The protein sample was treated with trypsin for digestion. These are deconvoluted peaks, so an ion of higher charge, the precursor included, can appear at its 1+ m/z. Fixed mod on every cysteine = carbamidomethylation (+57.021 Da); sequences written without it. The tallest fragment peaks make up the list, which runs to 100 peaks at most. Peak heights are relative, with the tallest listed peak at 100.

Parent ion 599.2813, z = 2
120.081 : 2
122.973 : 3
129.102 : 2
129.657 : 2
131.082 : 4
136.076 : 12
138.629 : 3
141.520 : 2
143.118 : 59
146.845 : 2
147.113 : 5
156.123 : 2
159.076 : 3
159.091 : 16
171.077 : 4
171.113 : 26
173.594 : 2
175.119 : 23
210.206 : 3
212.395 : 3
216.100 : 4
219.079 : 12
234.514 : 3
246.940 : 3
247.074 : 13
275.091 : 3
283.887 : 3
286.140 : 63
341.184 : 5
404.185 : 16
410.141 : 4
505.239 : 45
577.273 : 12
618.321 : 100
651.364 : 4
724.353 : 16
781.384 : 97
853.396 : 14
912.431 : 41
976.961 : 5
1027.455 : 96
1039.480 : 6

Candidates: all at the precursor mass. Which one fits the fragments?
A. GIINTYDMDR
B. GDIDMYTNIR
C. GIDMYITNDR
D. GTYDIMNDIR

C, peptide GIDMYITNDR. Count of matched b and y ions: 3 for A, 3 for B, 9 for C and 3 for D.

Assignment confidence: almost certain, 99%
Assignments:
y1 +R 175.12
y3 +ND 404.19
y4 +T 505.24
y5 +I 618.32
y6 +Y 781.38
y7 +M 912.43
y8 +D 1027.46
b2 +GI 171.11
b3 +D 286.14
a2 143.12
internal DM-CO 219.08
internal DM 247.07
internal DMY 410.14
immonium Y 136.08